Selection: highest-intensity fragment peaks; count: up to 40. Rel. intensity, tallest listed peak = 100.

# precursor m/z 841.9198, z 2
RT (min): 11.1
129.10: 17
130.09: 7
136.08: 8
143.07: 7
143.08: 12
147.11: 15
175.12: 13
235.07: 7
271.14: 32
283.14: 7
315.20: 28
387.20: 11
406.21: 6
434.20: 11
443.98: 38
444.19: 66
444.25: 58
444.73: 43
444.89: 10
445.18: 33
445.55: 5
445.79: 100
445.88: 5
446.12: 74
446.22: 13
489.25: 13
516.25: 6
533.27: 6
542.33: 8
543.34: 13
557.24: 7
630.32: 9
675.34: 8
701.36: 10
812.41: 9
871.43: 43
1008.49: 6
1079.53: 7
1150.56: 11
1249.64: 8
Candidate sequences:
1. AAQYVAAHPGEVC[Propionamide]PAK | 90%
Mods: propionamide on C13
Monoisotopic mass: 1681.8246 Da
Matched intensity: 34%
Cleavages seen: 10 of 15
Measured neutral mass: 1681.825 Da
Labelled peaks:
129.10: 17 = y1-H2O+
130.09: 7 = y1-NH3+
136.08: 8 = imm. Y
143.07: 7 = unassigned
143.08: 12 = b2+
147.11: 15 = y1+
175.12: 13 = unassigned
235.07: 7 = unassigned
271.14: 32 = b3+
283.14: 7 = unassigned
315.20: 28 = y3+
387.20: 11 = unassigned
406.21: 6 = a4+
434.20: 11 = b4+
443.98: 38 = unassigned
444.19: 66 = unassigned
444.25: 58 = unassigned
444.73: 43 = unassigned
444.89: 10 = unassigned
445.18: 33 = unassigned
445.55: 5 = unassigned
445.79: 100 = unassigned
445.88: 5 = unassigned
446.12: 74 = unassigned
446.22: 13 = b9-H2O++
489.25: 13 = y4+
516.25: 6 = unassigned
533.27: 6 = b5+
542.33: 8 = unassigned
543.34: 13 = unassigned
557.24: 7 = int PGEVC[Propionamide]
630.32: 9 = unassigned
675.34: 8 = b7+
701.36: 10 = unassigned
812.41: 9 = b8+
871.43: 43 = y8+
1008.49: 6 = y9+
1079.53: 7 = y10+
1150.56: 11 = y11+
1249.64: 8 = y12+

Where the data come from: Digestion: trypsin. Instrument used: Q Exactive. Fragmentation used: HCD.